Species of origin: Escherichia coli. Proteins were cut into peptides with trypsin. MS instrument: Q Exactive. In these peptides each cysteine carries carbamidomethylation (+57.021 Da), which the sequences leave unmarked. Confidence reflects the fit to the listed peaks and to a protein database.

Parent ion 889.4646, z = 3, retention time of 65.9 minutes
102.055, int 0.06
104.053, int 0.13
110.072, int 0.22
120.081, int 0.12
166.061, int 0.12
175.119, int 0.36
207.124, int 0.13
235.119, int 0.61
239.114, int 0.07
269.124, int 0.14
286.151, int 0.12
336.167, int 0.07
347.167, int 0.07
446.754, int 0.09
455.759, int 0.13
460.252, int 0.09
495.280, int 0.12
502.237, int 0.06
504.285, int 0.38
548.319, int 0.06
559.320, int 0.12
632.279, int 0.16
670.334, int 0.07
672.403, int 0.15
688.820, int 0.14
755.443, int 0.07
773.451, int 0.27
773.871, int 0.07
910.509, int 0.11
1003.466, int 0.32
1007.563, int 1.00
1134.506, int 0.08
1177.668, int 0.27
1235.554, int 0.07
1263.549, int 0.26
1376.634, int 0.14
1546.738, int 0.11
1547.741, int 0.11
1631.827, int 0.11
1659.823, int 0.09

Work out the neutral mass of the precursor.
By the relation M = (m/z − 1.00728) × 3, M is 2665.372 Da.

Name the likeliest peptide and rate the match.
ERPGVMFADMELIGIPHTIVLGDR
Match confidence: 99%
Runners-up: -

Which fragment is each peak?
102.055 -> a1, 104.053 -> imm M, 110.072 -> imm H, 120.081 -> imm F, 175.119 -> y1, 207.124 -> int. PH-CO, 235.119 -> int. PH, 239.114 -> int. HT, 269.124 -> b2-NH3, 286.151 -> b2, 336.167 -> int. PHT, 347.167 -> y3, 446.754 -> y8-H2O(2+), 455.759 -> y8(2+), 460.252 -> y4, 495.280 -> y9-H2O(2+), 502.237 -> b9(2+), 504.285 -> y9(2+), 548.319 -> int. PHTIV, 559.320 -> y5, 632.279 -> b11(2+), 670.334 -> b6, 672.403 -> y6, 688.820 -> b12(2+), 755.443 -> y7-H2O, 773.451 -> y7, 773.871 -> b14(2+), 910.509 -> y8, 1003.466 -> b9, 1007.563 -> y9, 1134.506 -> b10, 1177.668 -> y11, 1235.554 -> a11, 1263.549 -> b11, 1376.634 -> b12, 1546.738 -> b14, 1547.741 -> b14 iso1, 1631.827 -> a15, 1659.823 -> b15

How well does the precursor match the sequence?
Calculated m/z: 889.4646; error: 0.0 ppm.

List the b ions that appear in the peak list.
b2, b6, b9, b10, b11, b12, b14 and b15.

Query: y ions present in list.
y1, y3, y4, y5, y6, y7, y8, y9 and y11.

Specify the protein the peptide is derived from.
Proline--tRNA ligase (proS, Q8X8W2), residues 514 to 537.